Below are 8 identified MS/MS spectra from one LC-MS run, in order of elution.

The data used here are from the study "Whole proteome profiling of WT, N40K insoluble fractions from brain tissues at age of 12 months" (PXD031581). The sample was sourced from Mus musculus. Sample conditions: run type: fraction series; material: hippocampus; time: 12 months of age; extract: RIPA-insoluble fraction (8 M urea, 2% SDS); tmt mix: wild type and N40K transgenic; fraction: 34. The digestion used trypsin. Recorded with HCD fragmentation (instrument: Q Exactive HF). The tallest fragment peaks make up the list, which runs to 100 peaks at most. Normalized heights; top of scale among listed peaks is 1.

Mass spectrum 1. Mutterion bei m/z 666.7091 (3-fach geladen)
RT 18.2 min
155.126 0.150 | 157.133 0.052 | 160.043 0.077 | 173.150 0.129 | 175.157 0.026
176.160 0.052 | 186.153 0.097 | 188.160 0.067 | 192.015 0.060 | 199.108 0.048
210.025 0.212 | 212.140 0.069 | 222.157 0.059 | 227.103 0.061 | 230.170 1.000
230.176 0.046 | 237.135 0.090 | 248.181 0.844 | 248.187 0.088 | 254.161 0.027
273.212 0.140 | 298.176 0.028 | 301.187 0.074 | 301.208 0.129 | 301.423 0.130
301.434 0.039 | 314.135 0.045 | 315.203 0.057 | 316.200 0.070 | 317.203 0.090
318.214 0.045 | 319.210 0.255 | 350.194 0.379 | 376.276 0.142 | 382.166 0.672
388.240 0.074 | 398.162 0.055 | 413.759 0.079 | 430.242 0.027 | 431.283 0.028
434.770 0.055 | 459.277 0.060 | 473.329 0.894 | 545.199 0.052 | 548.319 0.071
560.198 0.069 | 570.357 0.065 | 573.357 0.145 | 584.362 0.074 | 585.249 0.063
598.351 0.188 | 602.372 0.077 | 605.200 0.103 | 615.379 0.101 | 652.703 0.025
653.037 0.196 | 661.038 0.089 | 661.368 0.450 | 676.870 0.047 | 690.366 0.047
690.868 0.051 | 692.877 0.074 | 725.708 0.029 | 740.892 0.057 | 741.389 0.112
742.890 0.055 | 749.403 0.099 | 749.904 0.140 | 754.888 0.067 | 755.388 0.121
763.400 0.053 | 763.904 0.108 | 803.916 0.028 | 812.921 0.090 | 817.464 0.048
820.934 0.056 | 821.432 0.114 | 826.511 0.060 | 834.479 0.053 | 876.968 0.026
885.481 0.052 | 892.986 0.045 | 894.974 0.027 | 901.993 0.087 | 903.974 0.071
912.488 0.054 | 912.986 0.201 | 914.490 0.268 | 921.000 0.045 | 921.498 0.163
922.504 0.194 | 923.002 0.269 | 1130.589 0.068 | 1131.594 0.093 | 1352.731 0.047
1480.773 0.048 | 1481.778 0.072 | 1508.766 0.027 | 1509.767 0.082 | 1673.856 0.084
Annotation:
- 230.17: cleaved tag
- 273.21: a1
- 301.21: b1
- 376.28: y1
- 388.24: b2
- 431.28: a3
- 434.77: b6^2
- 459.28: b3
- 473.33: y2
- 584.36: y3-H2O
- 598.35: b4-NH3
- 602.37: y3
- 615.38: b4
- 661.04: precursor-NH3^3
- 690.37: b11-NH3^2
- 690.87: b11-NH3^2 13C
- 754.89: b12-NH3^2
- 755.39: b12-NH3^2 13C
- 763.40: b12^2
- 817.46: y5
- 1130.59: y8
- 1131.59: y8 13C
- 1508.77: b12-NH3
Suggested sequence: (+229.16)-ASARPRPESSQEPK(+229.16)
Match confidence: very strong, 99%
Mods: a TMT 6/10/11-plex tag on the N-terminus and a TMT 6/10/11-plex tag on K14 | Formula: C79[13C]8H146N24[15N]2O27

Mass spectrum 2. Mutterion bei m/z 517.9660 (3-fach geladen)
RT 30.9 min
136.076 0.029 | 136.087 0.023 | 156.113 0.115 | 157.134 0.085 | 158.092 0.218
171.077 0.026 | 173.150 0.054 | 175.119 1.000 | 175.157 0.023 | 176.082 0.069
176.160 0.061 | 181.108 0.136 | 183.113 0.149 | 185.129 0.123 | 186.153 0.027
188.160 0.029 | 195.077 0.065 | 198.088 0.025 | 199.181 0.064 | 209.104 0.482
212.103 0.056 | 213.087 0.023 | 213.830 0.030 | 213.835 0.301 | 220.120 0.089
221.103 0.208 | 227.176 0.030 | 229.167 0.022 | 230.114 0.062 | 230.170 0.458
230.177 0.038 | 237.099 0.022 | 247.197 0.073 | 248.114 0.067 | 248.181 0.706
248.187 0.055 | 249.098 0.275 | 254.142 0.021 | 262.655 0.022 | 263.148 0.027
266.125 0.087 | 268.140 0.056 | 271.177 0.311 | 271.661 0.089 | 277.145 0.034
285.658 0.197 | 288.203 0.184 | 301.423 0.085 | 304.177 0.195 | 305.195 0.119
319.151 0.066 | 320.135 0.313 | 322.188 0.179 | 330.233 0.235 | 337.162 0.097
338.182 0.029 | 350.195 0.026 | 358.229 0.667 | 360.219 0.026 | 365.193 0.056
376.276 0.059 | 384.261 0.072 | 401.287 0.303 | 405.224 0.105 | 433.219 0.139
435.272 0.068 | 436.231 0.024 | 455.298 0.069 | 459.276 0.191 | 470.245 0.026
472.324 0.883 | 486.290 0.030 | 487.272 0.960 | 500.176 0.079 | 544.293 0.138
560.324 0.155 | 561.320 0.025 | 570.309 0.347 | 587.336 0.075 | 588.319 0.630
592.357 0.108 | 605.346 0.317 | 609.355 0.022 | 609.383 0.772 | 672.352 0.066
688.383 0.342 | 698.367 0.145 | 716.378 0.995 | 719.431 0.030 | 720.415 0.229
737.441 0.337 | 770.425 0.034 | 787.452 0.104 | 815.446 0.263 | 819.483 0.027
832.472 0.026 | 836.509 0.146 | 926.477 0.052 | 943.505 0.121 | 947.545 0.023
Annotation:
- 157.13: internal AL-CO
- 158.09: y1-NH3
- 175.12: y1
- 181.11: internal HA-CO
- 185.13: internal AL
- 199.18: internal LL-CO
- 209.10: internal HA
- 212.10: internal TQ-H2O
- 227.18: internal LL
- 230.11: internal TQ
- 230.17: cleaved tag
- 266.13: internal QH
- 271.18: y2-NH3
- 288.20: y2
- 305.20: y5^2
- 322.19: internal HAL
- 330.23: a1
- 337.16: internal QHA
- 358.23: b1
- 365.19: internal VQH
- 384.26: y3-NH3
- 401.29: y3
- 435.27: internal HALL
- 436.23: internal VQHA
- 455.30: y4-NH3
- 459.28: a2
- 470.25: b2-NH3
- 472.32: y4
- 487.27: b2
- 560.32: a3
- 570.31: b3-H2O
- 588.32: b3
- 592.36: y5-NH3
- 609.38: y5
- 688.38: a4
- 698.37: b4-H2O
- 716.38: b4
- 720.42: y6-NH3
- 737.44: y6
- 787.45: a5
- 815.45: b5
- 819.48: y7-NH3
- 836.51: y7
- 926.48: b6-NH3
- 943.51: b6
- 947.55: y8-NH3
Suggested sequence: (+229.16)-QETQVQHALLR
Match confidence: very strong, 99%
Mods: a TMT 6/10/11-plex tag on the N-terminus | Formula: C64[13C]4H115N20[15N]O20

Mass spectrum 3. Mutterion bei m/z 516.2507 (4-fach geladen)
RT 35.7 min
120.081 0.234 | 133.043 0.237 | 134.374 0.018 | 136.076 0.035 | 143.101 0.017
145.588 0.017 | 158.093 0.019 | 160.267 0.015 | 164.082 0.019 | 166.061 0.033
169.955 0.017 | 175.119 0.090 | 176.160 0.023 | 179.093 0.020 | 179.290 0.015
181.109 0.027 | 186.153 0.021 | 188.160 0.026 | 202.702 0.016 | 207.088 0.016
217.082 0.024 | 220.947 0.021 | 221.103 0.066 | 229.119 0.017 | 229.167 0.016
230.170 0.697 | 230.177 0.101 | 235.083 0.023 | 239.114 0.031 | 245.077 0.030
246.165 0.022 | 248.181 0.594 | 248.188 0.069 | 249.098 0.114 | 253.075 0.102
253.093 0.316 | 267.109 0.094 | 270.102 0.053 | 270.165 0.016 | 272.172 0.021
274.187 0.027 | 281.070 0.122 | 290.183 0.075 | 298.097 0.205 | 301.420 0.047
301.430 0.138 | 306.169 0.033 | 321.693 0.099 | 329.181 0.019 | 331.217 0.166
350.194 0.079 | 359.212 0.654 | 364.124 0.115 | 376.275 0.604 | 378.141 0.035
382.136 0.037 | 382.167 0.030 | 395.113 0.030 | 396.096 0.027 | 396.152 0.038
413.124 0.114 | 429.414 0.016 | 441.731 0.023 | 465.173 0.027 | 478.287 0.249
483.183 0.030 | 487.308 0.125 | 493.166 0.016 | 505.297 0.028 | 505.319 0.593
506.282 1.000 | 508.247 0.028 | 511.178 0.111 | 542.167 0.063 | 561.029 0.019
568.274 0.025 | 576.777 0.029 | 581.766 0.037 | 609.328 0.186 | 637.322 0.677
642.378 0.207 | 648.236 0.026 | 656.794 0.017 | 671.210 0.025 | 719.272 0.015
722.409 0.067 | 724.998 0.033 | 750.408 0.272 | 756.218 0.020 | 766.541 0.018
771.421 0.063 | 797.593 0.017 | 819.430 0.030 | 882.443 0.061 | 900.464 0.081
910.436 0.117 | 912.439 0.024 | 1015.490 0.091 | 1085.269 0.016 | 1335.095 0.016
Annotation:
- 120.08: imm. F
- 133.04: imm. C(cam)
- 217.08: internal DE-CO
- 230.17: cleaved tag
- 239.11: internal EH-CO
- 245.08: internal DE
- 249.10: internal EH-H2O
- 253.09: internal HD
- 267.11: internal EH
- 270.10: internal C(+57.02)H-CO
- 298.10: internal C(+57.02)H
- 321.69: y3^2
- 331.22: a1
- 359.21: b1
- 364.12: internal HDE-H2O
- 376.28: y1
- 378.14: internal EEH-H2O
- 382.14: internal HDE
- 396.15: internal EEH
- 413.12: internal C(+57.02)HD
- 441.73: y5-H2O^2
- 478.29: a2
- 487.31: y2-H2O
- 505.32: y2
- 506.28: b2
- 508.25: y6^2
- 511.18: internal HDEE
- 542.17: internal C(+57.02)HDE
- 576.78: y7^2
- 581.77: b7^2
- 609.33: a3
- 637.32: b3
- 642.38: y3
- 656.79: y8^2
- 722.41: a4
- 750.41: b4
- 771.42: y4
- 882.44: a5
- 900.46: y5
- 910.44: b5
- 1015.49: y6
Suggested sequence: (+229.16)-EFMLC(+57.02)HDEEHEK(+229.16)
Match confidence: very strong, 99%
Mods: a TMT 6/10/11-plex tag on the N-terminus, carbamidomethylation on C5 and a TMT 6/10/11-plex tag on K12 | Formula: C83[13C]8H138N20[15N]2O28S2

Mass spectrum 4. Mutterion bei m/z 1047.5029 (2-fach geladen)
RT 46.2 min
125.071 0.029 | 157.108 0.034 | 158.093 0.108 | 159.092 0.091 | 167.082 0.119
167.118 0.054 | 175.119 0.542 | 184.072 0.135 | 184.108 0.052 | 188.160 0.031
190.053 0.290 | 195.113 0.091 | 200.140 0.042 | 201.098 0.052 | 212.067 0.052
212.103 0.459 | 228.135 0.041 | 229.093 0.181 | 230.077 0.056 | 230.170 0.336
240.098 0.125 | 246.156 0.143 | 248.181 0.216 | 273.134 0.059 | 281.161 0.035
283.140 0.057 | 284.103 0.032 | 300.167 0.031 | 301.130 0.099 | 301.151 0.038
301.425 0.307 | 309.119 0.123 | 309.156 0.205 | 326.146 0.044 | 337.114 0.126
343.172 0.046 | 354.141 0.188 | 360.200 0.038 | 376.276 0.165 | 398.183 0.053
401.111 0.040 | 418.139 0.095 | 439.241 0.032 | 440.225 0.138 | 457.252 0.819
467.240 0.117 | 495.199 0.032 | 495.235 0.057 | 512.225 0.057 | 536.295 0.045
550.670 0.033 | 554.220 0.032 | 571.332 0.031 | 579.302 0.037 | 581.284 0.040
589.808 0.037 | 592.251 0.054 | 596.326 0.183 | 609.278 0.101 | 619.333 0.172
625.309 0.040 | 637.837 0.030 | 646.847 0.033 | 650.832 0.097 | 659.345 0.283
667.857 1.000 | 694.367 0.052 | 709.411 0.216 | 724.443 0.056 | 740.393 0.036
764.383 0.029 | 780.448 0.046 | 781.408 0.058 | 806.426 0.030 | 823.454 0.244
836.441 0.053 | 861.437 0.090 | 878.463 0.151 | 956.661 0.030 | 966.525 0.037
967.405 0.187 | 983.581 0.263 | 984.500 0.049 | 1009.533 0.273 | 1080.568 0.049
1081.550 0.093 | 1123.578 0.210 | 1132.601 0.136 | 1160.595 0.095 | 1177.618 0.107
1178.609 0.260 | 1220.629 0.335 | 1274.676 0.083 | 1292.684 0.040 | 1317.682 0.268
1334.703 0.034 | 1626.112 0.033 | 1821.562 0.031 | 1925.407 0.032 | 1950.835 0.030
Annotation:
- 157.11: y1-H2O
- 158.09: y1-NH3
- 159.09: imm. W
- 167.12: internal PP-CO
- 175.12: y1
- 184.11: internal PN-CO
- 190.05: b1
- 195.11: internal PP
- 200.14: internal NL-CO
- 201.10: internal NN-CO
- 212.10: internal PN
- 228.14: internal NL
- 229.09: internal NN
- 230.08: internal ND
- 240.10: b2-CH4SO
- 246.16: y2
- 273.13: internal NW-CO
- 283.14: internal PNA
- 301.13: internal NW
- 309.16: internal PPN
- 343.17: y3-NH3
- 354.14: b3-CH4SO
- 360.20: y3
- 398.18: internal PNW
- 401.11: b3-NH3
- 418.14: b3
- 439.24: y4-H2O
- 440.23: y4-NH3
- 457.25: y4
- 495.24: internal PPNW
- 512.23: internal PNWN
- 596.33: y5-NH3
- 609.28: internal PPNWN
- 619.33: y10^2
- 625.31: internal PNWNI
- 659.35: y11-NH3^2
- 667.86: y11^2
- 709.41: y6-NH3
- 781.41: internal PNWNIR
- 823.45: y7-NH3
- 1009.53: y8-NH3
- 1123.58: y9-NH3
- 1220.63: y10-NH3
- 1317.68: y11-NH3
- 1334.70: y11
Suggested sequence: (+42.01)-M(+15.99)NNLNDPPNWNIRPNAR
Match confidence: very strong, 99%
Mods: acetylation on the N-terminus and oxidation on M1 | Formula: C88H136N30O28S

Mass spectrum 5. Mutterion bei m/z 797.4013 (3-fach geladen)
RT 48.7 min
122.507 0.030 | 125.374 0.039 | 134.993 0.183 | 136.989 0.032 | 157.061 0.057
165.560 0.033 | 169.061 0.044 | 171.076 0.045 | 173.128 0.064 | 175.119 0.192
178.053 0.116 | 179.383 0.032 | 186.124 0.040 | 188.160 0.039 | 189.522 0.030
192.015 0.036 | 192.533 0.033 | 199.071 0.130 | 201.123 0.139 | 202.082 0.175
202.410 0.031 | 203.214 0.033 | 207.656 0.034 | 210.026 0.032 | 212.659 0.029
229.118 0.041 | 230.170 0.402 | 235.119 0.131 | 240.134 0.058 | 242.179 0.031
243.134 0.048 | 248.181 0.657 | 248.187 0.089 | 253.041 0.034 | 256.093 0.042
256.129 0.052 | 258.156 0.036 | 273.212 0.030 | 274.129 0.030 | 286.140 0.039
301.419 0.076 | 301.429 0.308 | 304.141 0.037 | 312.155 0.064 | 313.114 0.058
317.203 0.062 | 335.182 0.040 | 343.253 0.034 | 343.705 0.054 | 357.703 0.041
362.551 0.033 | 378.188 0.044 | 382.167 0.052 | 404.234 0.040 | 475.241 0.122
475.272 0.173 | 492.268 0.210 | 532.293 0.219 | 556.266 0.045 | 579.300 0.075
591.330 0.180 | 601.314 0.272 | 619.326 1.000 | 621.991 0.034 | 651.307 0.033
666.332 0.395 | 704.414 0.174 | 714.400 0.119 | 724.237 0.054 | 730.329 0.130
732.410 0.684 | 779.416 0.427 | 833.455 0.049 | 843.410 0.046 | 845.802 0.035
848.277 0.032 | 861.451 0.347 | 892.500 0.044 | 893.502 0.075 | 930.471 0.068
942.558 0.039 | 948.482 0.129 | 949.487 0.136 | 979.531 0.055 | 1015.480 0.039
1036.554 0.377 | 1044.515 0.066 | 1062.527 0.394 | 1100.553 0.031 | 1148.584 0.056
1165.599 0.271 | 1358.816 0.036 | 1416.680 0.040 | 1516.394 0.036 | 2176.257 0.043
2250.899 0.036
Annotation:
- 175.12: y1
- 230.17: cleaved tag
- 258.16: y2-CH4SO
- 286.14: internal VEG
- 317.20: b1
- 404.23: b2
- 475.27: b3
- 492.27: y4-CH4SO
- 532.29: b4
- 556.27: y4
- 579.30: y5-CH4SO
- 591.33: a5
- 601.31: b5-H2O
- 619.33: b5
- 666.33: y6-CH4SO
- 704.41: a6
- 714.40: b6-H2O
- 730.33: y6
- 732.41: b6
- 779.42: y7-CH4SO
- 833.46: a7
- 843.41: y7
- 861.45: b7
- 892.50: y8-CH4SO
- 930.47: b8-H2O
- 948.48: b8
- 949.49: b8 13C
- 979.53: y9-CH4SO
- 1036.55: y10-CH4SO
- 1044.52: b9-H2O
- 1062.53: b9
- 1100.55: y10
- 1165.60: y11-CH4SO
- 1416.68: b13-H2O
Suggested sequence: (+229.16)-SSAGSLESNVEGSIISSPHM(+15.99)R
Match confidence: very strong, 99%
Mods: a TMT 6/10/11-plex tag on the N-terminus and oxidation on M20 | Formula: C95[13C]4H165N28[15N]O37S

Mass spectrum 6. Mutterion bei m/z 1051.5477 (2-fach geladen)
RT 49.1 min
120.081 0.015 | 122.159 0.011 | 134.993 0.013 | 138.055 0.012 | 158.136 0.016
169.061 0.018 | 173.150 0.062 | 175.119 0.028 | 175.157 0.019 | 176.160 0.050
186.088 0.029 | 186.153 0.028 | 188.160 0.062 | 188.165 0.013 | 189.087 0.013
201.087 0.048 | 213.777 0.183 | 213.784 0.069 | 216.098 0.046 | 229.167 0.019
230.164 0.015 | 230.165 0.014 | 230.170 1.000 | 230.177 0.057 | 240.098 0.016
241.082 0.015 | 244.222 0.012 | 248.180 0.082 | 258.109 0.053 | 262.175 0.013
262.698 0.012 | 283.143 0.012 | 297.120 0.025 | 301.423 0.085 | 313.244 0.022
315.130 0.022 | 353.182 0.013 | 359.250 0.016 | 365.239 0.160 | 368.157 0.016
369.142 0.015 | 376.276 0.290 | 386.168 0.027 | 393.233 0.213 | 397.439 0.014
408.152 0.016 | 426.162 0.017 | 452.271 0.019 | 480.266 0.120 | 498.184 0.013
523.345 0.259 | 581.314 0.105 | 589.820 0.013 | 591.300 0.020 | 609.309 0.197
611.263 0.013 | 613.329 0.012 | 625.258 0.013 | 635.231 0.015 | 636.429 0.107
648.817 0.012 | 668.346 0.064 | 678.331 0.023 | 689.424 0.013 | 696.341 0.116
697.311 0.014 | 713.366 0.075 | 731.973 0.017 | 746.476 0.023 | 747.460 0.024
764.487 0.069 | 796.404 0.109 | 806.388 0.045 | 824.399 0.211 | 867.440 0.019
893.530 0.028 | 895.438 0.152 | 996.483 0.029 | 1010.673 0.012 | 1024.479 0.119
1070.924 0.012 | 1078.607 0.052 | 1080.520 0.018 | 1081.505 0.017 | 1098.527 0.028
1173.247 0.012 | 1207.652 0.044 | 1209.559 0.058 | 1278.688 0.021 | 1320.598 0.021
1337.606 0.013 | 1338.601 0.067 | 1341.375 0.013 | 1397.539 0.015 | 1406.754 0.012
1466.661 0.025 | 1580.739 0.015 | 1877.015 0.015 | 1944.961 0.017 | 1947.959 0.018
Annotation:
- 120.08: imm. F
- 186.09: internal GQ
- 201.09: internal AE
- 216.10: internal SQ
- 230.17: cleaved tag
- 240.10: internal QE-H2O
- 258.11: internal QE
- 297.12: internal EGQ-H2O
- 315.13: internal EGQ
- 359.25: y1-NH3
- 365.24: a1
- 368.16: internal QEQ-H2O
- 376.28: y1
- 386.17: internal QEQ
- 393.23: b1
- 452.27: a2
- 480.27: b2
- 523.35: y2
- 581.31: a3
- 591.30: b3-H2O
- 609.31: b3
- 636.43: y3
- 668.35: a4
- 678.33: b4-H2O
- 696.34: b4
- 746.48: y4-H2O
- 747.46: y4-NH3
- 764.49: y4
- 796.40: a5
- 806.39: b5-H2O
- 824.40: b5
- 867.44: a6
- 893.53: y5
- 895.44: b6
- 996.48: a7
- 1024.48: b7
- 1078.61: y7
- 1081.51: b8
- 1207.65: y8
- 1209.56: b9
- 1278.69: y9
- 1320.60: b10-H2O
- 1338.60: b10
- 1406.75: y10
- 1466.66: b11
Suggested sequence: (+229.16)-YSESQAEGQEQLFK(+229.16)
Match confidence: very strong, 99%
Mods: a TMT 6/10/11-plex tag on the N-terminus and a TMT 6/10/11-plex tag on K14 | Formula: C87[13C]8H146N20[15N]2O31

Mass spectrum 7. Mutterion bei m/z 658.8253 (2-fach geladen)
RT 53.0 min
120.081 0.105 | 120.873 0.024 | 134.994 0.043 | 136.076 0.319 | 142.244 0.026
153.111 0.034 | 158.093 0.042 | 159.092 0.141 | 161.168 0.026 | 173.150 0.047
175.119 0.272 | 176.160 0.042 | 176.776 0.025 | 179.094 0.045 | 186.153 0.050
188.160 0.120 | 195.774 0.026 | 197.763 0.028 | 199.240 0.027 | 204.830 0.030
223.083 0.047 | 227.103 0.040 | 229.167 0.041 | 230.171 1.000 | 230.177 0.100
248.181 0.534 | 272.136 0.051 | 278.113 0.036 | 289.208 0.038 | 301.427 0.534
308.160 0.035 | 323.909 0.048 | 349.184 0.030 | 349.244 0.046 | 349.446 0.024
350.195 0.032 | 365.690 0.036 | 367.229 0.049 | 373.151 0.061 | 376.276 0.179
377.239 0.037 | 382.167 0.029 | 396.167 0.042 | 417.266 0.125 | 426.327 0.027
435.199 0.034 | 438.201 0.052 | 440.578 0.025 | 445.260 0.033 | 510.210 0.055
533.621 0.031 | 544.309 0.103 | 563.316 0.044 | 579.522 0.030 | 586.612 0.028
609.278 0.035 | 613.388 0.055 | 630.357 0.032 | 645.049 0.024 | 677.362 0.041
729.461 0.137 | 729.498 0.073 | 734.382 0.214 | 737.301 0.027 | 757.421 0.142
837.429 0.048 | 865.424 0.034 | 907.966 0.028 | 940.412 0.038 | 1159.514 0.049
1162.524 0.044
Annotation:
- 120.08: imm. F
- 136.08: imm. Y
- 158.09: y1-NH3
- 159.09: imm. W
- 175.12: y1
- 230.17: cleaved tag
- 272.14: y2-NH3
- 349.24: a1
- 377.24: b1
- 435.20: y3-NH3
- 563.32: b2
- 677.36: b3
- 734.38: b4
- 737.30: y6-NH3
- 837.43: a5
- 865.42: b5
- 940.41: y7
Suggested sequence: (+229.16)-FWNGMYNR
Match confidence: very strong, 98%
Mods: a TMT 6/10/11-plex tag on the N-terminus | Formula: C58[13C]4H86N15[15N]O14S

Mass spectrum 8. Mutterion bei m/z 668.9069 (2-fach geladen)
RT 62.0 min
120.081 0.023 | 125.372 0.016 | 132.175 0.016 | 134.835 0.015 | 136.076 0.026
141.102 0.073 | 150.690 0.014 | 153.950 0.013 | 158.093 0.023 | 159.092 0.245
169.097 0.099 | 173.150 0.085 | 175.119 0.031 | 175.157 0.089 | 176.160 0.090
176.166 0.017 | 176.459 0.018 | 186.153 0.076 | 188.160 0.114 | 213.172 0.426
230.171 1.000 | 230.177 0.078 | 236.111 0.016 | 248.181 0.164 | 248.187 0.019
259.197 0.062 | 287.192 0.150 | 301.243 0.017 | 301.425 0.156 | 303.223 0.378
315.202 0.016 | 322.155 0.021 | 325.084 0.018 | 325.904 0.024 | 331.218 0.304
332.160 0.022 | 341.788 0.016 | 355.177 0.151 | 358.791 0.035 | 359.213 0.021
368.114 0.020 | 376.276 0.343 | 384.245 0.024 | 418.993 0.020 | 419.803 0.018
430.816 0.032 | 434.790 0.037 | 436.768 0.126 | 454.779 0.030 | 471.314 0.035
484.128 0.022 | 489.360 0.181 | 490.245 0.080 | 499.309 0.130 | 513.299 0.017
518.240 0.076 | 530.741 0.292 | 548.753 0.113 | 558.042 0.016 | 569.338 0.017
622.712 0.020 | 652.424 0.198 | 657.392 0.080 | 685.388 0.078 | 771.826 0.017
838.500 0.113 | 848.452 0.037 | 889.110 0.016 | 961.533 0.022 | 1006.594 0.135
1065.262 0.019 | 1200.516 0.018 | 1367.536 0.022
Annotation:
- 136.08: imm. Y
- 159.09: imm. W
- 230.17: cleaved tag
- 303.22: a1
- 331.22: b1
- 355.18: internal PAW
- 376.28: y1
- 471.31: a3
- 489.36: y2
- 499.31: b3
- 518.24: internal PAWY
- 652.42: y3
- 657.39: a4
- 685.39: b4
- 838.50: y4
- 848.45: b5
- 961.53: b6
- 1006.59: y6
Suggested sequence: (+229.16)-TPAWYLK(+229.16)
Match confidence: very strong, 98%
Mods: a TMT 6/10/11-plex tag on the N-terminus and a TMT 6/10/11-plex tag on K7 | Formula: C60[13C]8H103N11[15N]2O14